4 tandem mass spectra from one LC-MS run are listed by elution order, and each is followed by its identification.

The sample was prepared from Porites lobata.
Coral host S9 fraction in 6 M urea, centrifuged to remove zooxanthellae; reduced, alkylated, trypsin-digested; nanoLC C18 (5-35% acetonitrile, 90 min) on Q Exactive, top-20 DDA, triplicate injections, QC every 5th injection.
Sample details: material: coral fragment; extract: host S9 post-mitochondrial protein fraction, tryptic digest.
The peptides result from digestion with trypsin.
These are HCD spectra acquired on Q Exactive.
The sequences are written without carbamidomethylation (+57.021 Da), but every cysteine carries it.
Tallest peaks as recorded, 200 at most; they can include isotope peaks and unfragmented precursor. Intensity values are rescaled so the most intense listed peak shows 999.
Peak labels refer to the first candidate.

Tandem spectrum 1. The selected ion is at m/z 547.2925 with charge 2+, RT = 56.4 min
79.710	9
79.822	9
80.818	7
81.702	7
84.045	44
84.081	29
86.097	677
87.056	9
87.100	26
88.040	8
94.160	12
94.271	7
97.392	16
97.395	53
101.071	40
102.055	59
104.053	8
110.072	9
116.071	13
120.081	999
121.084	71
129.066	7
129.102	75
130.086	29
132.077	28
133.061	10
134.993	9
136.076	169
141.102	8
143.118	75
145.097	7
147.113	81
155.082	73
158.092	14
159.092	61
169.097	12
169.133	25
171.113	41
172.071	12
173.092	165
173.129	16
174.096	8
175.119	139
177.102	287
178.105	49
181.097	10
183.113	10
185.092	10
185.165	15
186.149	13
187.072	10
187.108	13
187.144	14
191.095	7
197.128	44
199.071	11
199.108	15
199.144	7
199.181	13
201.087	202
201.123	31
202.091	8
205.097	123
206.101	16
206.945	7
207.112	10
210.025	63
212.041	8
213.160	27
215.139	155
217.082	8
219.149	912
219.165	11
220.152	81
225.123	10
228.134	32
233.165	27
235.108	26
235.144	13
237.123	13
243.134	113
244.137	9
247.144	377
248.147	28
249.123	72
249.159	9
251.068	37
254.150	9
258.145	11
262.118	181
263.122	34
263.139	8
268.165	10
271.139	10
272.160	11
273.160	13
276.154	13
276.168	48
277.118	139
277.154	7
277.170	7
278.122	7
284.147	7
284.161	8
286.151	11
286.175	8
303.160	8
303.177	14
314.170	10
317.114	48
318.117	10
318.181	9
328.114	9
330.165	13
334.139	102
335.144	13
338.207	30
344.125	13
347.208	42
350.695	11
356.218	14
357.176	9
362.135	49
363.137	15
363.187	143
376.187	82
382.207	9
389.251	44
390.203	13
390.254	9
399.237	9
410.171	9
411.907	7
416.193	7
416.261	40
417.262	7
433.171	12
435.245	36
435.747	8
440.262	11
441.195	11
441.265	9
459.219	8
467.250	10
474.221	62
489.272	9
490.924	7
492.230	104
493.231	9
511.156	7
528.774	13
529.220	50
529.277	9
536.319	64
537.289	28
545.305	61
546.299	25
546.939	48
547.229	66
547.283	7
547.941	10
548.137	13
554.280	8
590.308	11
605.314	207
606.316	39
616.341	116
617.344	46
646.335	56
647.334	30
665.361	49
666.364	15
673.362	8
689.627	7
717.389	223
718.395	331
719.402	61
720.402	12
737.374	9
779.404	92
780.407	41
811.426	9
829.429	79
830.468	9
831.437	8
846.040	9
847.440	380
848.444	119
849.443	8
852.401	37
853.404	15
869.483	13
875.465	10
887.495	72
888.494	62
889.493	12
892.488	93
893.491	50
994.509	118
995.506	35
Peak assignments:
120.081 → immonium F
219.149 → a2
86.097 → immonium L/I
847.440 → y7
247.144 → b2
718.395 → y6
605.314 → y5
215.139 → internal-EI-CO
363.187 → y3
277.118 → internal-FE
848.444 → y7 iso1
994.509 → y8
243.134 → internal-EI
492.230 → y4
376.187 → b3
147.113 → y1
220.152 → a2 iso1
829.429 → y7-H2O
129.102 → y1-H2O
249.123 → internal-FE-CO
121.084 → immonium F iso1
474.221 → y4-H2O
719.402 → y6 iso1
102.055 → immonium E
84.045 → immonium E-H2O
606.316 → y5 iso1
995.506 → y8 iso1
338.207 → internal-EIL-H2O
84.081 → immonium K-NH3
130.086 → y1-NH3
248.147 → b2 iso1
87.100 → immonium L/I iso1
356.218 → internal-EIL
390.203 → internal-FEI
276.154 → y2
330.165 → internal-LES
720.402 → y6 iso2
350.695 → y6-H2O 2+
199.071 → internal-ES-H2O
258.145 → y2-H2O
225.123 → internal-EI-H2O
493.231 → y4 iso1
489.272 → b4
244.137 → internal-EI iso1
303.160 → y5 2+
849.443 → y7 iso2
217.082 → internal-ES
278.122 → internal-FE iso1
Likeliest peptide: VFEILESEK
Assignment confidence: 99%
Alternative assignments: none in contention
Precursor error: +0.1 ppm; Explained intensity: 55%; Backbone bonds with an ion: 8 of 8; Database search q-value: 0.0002

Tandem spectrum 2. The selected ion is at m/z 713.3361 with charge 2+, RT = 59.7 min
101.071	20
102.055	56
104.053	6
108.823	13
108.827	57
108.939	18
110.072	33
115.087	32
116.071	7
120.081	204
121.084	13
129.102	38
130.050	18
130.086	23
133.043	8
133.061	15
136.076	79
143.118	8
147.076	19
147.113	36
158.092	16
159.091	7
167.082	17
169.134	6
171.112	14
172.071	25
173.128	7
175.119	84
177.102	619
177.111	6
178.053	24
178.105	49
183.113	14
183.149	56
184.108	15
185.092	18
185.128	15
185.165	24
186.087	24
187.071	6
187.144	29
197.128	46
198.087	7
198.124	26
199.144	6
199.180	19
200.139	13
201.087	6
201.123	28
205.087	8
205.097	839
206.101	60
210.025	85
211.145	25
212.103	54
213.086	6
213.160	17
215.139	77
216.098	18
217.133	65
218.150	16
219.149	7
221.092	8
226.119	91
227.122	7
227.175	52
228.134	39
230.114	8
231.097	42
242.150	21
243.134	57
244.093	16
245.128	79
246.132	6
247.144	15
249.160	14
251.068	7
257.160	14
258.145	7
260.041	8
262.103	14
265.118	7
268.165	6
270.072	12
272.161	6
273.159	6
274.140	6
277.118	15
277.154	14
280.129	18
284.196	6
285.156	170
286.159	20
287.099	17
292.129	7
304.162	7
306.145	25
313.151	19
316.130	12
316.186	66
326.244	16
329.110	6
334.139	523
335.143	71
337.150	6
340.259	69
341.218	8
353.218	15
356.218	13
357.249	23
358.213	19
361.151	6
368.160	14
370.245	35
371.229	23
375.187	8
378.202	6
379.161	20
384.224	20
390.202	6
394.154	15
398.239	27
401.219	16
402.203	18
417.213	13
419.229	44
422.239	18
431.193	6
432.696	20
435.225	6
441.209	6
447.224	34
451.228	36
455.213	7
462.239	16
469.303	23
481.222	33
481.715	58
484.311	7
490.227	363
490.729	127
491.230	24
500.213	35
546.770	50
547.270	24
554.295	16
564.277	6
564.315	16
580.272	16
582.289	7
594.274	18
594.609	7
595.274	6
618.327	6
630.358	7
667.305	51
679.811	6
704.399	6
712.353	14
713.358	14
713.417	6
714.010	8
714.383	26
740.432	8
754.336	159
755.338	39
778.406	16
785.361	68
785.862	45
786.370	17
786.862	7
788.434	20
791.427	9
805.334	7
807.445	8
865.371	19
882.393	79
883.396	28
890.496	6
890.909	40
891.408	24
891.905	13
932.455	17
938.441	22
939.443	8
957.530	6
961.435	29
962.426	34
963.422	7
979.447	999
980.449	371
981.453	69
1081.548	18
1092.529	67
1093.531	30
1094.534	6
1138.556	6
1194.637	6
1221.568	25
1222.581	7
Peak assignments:
979.447 → y8
205.097 → b2
177.102 → a2
334.139 → b3
980.449 → y8 iso1
490.227 → y8 2+
120.081 → immonium F
754.336 → y6
490.729 → y8 2+ iso1
226.119 → internal-PQ
175.119 → y1
882.393 → y7
215.139 → internal-EL-CO
335.143 → b3 iso1
981.453 → y8 iso2
1092.529 → y9
206.101 → b2 iso1
481.715 → y8-NH3 2+
243.134 → internal-EL
102.055 → immonium E
183.149 → internal-LP-CO
667.305 → y5
546.770 → y9 2+
178.105 → a2 iso1
419.229 → a4
755.338 → y6 iso1
451.228 → y3
447.224 → b4
962.426 → y8-NH3
481.222 → y8-H2O 2+
1093.531 → y9 iso1
961.435 → y8-H2O
883.396 → y7 iso1
198.124 → internal-PQ-CO
211.145 → internal-LP
306.145 → a3
1221.568 → y10
491.230 → y8 2+ iso2
547.270 → y9 2+ iso1
101.071 → immonium Q
432.696 → y7-H2O 2+
865.371 → y7-NH3
313.151 → internal-PQS
216.098 → internal-QS
158.092 → y1-NH3
580.272 → y4
277.118 → internal-FE
121.084 → immonium F iso1
316.130 → b3-H2O
198.087 → internal-QS-H2O
963.422 → y8-NH3 iso1
304.162 → y2
1222.581 → y10 iso1
227.122 → internal-PQ iso1
1094.534 → y9 iso2
390.202 → internal-FEL
Likeliest peptide: GFELPQSSEFER
Assignment confidence: 99%
Alternative assignments: none in contention
Precursor error: +0.3 ppm; Explained intensity: 68%; Backbone bonds with an ion: 10 of 11; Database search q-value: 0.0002

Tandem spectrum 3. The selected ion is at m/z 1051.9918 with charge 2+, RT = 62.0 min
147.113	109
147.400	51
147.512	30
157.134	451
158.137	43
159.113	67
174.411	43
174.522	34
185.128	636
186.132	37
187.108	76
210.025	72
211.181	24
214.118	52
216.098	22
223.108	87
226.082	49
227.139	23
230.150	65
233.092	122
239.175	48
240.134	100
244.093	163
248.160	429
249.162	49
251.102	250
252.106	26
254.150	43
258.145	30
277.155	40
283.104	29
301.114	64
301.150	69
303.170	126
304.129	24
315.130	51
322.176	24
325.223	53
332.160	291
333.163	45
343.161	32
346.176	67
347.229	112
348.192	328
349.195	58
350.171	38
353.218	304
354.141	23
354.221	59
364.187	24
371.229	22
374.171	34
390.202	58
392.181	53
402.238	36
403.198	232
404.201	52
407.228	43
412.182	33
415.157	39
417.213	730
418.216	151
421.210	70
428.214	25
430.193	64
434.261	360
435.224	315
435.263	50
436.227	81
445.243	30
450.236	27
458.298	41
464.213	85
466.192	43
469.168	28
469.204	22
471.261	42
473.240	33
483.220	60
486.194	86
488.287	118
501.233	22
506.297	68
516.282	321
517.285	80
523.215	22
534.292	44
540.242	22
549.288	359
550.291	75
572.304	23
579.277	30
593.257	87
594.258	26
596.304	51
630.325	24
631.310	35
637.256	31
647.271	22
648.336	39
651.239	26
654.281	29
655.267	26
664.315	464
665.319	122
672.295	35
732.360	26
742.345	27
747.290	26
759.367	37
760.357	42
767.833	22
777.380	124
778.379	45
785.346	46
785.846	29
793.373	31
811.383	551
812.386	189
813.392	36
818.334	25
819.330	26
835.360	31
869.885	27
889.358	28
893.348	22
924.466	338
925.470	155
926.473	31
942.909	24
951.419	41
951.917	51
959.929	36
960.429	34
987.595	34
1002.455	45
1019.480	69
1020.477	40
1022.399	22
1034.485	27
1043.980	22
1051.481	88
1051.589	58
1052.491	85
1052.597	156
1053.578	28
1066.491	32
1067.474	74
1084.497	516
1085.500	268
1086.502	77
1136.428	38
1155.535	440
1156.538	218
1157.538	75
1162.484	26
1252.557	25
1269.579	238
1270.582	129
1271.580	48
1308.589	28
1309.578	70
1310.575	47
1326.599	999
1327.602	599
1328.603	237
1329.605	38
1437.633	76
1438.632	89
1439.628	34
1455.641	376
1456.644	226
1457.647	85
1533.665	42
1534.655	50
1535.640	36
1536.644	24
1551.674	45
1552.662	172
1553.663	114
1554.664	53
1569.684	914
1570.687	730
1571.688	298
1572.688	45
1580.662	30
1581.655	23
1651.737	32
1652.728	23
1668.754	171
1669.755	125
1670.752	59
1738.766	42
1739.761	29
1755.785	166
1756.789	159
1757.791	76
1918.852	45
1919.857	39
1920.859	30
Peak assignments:
1326.599 → y12
1569.684 → y14
417.213 → b4-H2O
1570.687 → y14 iso1
185.128 → b2
1327.602 → y12 iso1
811.383 → y7
1084.497 → y9
664.315 → y6
157.134 → a2
1155.535 → y10
248.160 → y2
1455.641 → y13
434.261 → y4
549.288 → y5
924.466 → y8
348.192 → b3
516.282 → b5-H2O
435.224 → b4
1571.688 → y14 iso2
332.160 → internal-YSV-H2O
1085.500 → y9 iso1
251.102 → internal-YS
1269.579 → y11
1328.603 → y12 iso2
1456.644 → y13 iso1
1156.538 → y10 iso1
812.386 → y7 iso1
1552.662 → y14-NH3
1668.754 → y15
1755.785 → y16
244.093 → internal-NE
1756.789 → y16 iso1
925.470 → y8 iso1
418.216 → b4-H2O iso1
1270.582 → y11 iso1
1669.755 → y15 iso1
777.380 → b7
233.092 → internal-YS-H2O
665.319 → y6 iso1
1553.663 → y14-NH3 iso1
347.229 → y3
147.113 → y1
1438.632 → y13-H2O iso1
223.108 → internal-YS-CO
464.213 → internal-YSVN
1457.647 → y13 iso2
436.227 → b4 iso1
517.285 → b5-H2O iso1
1086.502 → y9 iso2
1757.791 → y16 iso2
187.108 → internal-SV
1437.633 → y13-H2O
1157.538 → y10 iso2
550.291 → y5 iso1
1067.474 → y9-NH3
1309.578 → y12-NH3
301.150 → internal-SVN
1019.480 → b10
506.297 → a5
159.113 → internal-SV-CO
346.176 → internal-IYS-H2O
230.150 → y2-H2O
301.114 → internal-NEG
430.193 → internal-SVNE
1670.752 → y15 iso2
349.195 → b3 iso1
1554.664 → y14-NH3 iso2
214.118 → internal-VN
951.917 → y17-NH3 2+ iso1
435.263 → y4 iso1
226.082 → internal-NE-H2O
249.162 → internal-IY-CO
1271.580 → y11 iso2
1310.575 → y12-NH3 iso1
785.346 → y14 2+
1551.674 → y14-H2O
1002.455 → b10-NH3
1918.852 → y17
778.379 → b7 iso1
333.163 → internal-YSV-H2O iso1
1572.688 → y14 iso3
534.292 → b5
407.228 → a4
158.137 → a2 iso1
760.357 → b7-NH3
951.419 → y17-NH3 2+
277.155 → internal-IY
1020.477 → b10 iso1
1919.857 → y17 iso1
415.157 → internal-NEGN
648.336 → b6
350.171 → internal-YSV
1329.605 → y12 iso3
186.132 → b2 iso1
759.367 → b7-H2O
959.929 → y17 2+
813.392 → y7 iso2
631.310 → b6-NH3
1439.628 → y13-H2O iso2
960.429 → y17 2+ iso1
1066.491 → y9-H2O
343.161 → internal-VNE
926.473 → y8 iso2
793.373 → y7-H2O
1920.859 → y17 iso2
785.846 → y14 2+ iso1
283.104 → internal-NEG-H2O
1308.589 → y12-H2O
869.885 → y16-NH3 2+
1162.484 → b11-NH3
252.106 → internal-YS iso1
1252.557 → y11-NH3
630.325 → b6-H2O
364.187 → internal-IYS
216.098 → internal-NE-CO
Likeliest peptide: AIYSVNEGNACLFDDSVTK
Assignment confidence: 99%
Alternative assignments: none in contention
Precursor error: +3.0 ppm; Explained intensity: 82%; Backbone bonds with an ion: 17 of 18; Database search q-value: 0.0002

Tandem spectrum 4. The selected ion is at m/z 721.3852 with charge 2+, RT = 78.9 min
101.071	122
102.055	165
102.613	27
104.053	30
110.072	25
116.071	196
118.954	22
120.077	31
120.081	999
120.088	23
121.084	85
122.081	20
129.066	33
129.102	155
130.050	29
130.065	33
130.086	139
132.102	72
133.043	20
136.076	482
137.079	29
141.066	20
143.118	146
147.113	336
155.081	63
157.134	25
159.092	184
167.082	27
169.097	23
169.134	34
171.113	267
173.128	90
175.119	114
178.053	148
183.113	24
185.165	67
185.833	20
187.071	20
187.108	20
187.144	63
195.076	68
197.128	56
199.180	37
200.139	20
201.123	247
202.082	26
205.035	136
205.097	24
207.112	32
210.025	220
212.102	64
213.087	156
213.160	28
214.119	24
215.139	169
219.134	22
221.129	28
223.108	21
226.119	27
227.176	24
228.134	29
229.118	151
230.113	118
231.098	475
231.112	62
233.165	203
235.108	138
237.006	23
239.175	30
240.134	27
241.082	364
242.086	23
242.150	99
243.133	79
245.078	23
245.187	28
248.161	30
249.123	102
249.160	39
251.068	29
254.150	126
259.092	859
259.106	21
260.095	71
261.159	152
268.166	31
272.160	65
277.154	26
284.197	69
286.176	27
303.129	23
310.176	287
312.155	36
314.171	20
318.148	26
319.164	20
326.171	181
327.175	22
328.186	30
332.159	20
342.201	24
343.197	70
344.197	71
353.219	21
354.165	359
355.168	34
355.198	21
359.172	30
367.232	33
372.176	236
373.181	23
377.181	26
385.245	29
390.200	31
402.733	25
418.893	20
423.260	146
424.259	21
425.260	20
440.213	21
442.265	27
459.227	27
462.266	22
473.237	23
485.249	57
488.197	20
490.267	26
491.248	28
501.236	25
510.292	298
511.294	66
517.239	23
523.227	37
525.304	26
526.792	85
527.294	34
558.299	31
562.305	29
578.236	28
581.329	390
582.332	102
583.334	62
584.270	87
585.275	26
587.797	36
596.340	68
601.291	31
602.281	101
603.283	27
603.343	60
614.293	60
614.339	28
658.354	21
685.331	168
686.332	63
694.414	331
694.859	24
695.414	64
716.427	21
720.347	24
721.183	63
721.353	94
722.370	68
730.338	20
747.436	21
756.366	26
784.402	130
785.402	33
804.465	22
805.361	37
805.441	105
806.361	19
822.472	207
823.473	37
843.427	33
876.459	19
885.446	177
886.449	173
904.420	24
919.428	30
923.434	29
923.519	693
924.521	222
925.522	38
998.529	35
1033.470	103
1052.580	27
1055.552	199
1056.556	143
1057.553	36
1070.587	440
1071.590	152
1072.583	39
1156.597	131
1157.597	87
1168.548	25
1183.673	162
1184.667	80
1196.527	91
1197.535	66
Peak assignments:
120.081 → immonium F
259.092 → b2
923.519 → y8
136.076 → immonium Y
231.098 → a2
1070.587 → y9
581.329 → y5
241.082 → b2-H2O
354.165 → b3-H2O
147.113 → y1
694.414 → y6
510.292 → y4
310.176 → y2
201.123 → internal-SL
372.176 → b3
924.521 → y8 iso1
822.472 → y7
233.165 → internal-LF-CO
215.139 → internal-EL-CO
102.055 → a1
1183.673 → y10
129.102 → y1-H2O
261.159 → internal-LF
1071.590 → y9 iso1
423.260 → y3
130.086 → y1-NH3
254.150 → internal-IAS-H2O
101.071 → immonium Q
230.113 → internal-TQ
805.441 → y7-NH3
582.332 → y5 iso1
249.123 → internal-FT
602.281 → b5-H2O
242.150 → internal-QI
173.128 → internal-SL-CO
526.792 → y9-H2O 2+
121.084 → immonium F iso1
1184.667 → y10 iso1
243.133 → internal-EL
260.095 → b2 iso1
343.197 → internal-TQI
511.294 → y4 iso1
272.160 → internal-IAS
695.414 → y6 iso1
212.102 → internal-TQ-H2O
231.112 → internal-FT-H2O
583.334 → y5 iso2
249.160 → internal-LY-CO
925.522 → y8 iso2
823.473 → y7 iso1
355.168 → b3-H2O iso1
527.294 → y9-H2O 2+ iso1
843.427 → b7-H2O
390.200 → internal-ELF
359.172 → internal-FTQ-H2O
137.079 → immonium Y iso1
385.245 → internal-IASL
491.248 → internal-ELFT
221.129 → internal-FT-CO
1052.580 → y9-H2O
603.283 → b5-H2O iso1
490.267 → internal-LFTQ
377.181 → internal-FTQ
277.154 → internal-LY
402.733 → y7-H2O 2+
501.236 → b4-H2O
183.113 → internal-SL-H2O
242.086 → b2-H2O iso1
373.181 → b3 iso1
804.465 → y7-H2O
462.266 → y8 2+
424.259 → y3 iso1
730.338 → b6-H2O
Likeliest peptide: EELFTQIASLYK
Assignment confidence: 99%
Alternative assignments: none in contention
Precursor error: +4.0 ppm; Explained intensity: 62%; Backbone bonds with an ion: 10 of 11; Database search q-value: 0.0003